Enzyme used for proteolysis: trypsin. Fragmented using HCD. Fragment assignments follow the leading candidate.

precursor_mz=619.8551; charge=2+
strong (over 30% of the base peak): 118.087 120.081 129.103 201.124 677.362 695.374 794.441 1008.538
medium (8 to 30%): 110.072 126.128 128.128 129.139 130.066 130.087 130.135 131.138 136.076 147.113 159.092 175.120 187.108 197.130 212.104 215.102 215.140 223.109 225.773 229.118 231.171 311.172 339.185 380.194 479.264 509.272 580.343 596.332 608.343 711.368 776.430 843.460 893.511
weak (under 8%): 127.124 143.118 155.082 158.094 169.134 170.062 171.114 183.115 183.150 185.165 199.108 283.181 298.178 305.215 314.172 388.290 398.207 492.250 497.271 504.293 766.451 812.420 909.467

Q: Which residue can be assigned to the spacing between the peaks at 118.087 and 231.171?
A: Here the gap is 113.084, a match for leucine or isoleucine (L/I) with its residue mass of 113.084.

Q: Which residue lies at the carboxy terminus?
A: V = valine.

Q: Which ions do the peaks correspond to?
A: b10 1008.538 | b8 794.441 | b7-H2O 677.362 | b7 695.374 | y1 118.087 | b5 509.272 | y2 231.171 | internal PNV 311.172 | b8-H2O 776.430 | b6 608.343 | b9 893.511 | a6 580.343 | b2 197.130 | internal PNVSV 497.271 | internal PNVS 398.207 | a8 766.451 | a2 169.134 | internal VVD 314.172 | b3 298.178 | b5-NH3 492.250

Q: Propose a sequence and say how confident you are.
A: VPTPNVSVVDLV [99%]

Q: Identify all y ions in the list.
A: y1 and y2.

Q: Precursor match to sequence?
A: Calc. m/z 619.8532, error +3.1 ppm.